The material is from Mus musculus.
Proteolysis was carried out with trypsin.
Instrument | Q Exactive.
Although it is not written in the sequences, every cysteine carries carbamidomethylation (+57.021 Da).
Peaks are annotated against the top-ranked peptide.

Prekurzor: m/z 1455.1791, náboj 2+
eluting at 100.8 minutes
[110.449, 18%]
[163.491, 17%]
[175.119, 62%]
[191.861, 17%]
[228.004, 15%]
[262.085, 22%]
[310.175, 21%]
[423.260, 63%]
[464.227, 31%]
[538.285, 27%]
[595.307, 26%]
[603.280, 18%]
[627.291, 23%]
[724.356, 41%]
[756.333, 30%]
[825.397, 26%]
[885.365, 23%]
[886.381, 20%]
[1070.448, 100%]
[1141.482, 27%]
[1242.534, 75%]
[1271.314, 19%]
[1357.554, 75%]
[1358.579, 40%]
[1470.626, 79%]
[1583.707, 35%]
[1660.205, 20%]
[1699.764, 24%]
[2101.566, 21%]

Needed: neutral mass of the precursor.
The calculation (m/z − 1.00728) × 2 returns 2908.344 Da.

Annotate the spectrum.
175.12: y1 | 464.23: y4 | 627.29: y5 | 756.33: y6 | 885.37: y7 | 1070.45: y9 | 1141.48: y10 | 1242.53: y11 | 1357.55: y12 | 1470.63: y13 | 1583.71: y14 | 310.18: b3 | 423.26: b4 | 538.29: b5 | 595.31: b6 | 724.36: b7 | 825.40: b8 | 262.09: int(TC)

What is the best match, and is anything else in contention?
[Gln->pyro-Glu]-QVVIDGETCLLDILDTAGQEEYSAMR
Estimated probability: 99%

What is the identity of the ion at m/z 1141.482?
m/z 1141.482 is due to y10, that is, the last 10 residues (AGQEEYSAMR), charge 1+.

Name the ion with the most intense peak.
That's y9 at m/z 1070.448, in other words the last 9 residues (GQEEYSAMR), charge 1+.

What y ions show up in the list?
y1, y4, y5, y6, y7, y9, y10, y11, y12, y13 and y14.